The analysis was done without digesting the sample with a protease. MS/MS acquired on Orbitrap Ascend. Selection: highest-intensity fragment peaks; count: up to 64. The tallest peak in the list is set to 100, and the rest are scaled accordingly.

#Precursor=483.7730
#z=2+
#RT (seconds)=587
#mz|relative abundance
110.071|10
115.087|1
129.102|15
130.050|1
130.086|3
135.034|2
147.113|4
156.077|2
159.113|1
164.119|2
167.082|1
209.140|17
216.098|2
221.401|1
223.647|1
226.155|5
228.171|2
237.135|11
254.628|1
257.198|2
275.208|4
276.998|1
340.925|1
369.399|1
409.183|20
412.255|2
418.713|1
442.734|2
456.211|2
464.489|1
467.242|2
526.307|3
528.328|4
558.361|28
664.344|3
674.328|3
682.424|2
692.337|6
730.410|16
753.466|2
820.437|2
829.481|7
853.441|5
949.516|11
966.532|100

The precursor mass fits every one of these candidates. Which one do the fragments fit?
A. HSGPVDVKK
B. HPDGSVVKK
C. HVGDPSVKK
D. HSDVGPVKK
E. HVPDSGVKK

C. Matching the b and y ions to the spectrum gives 5 for A, 5 for B, 9 for C, 5 for D and 7 for E.

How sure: confident, 99%
Peak identities:
966.532  p
558.361  y5
409.183  b4
209.140  a2
730.410  y7
129.102  y1-H2O
237.135  b2
110.071  immonium H
829.481  y8
692.337  b7
147.113  y1
275.208  y2
130.086  y1-NH3
674.328  b7-H2O
664.344  a7
412.255  internal-PSVK
820.437  b8
257.198  y2-H2O
228.171  internal-VK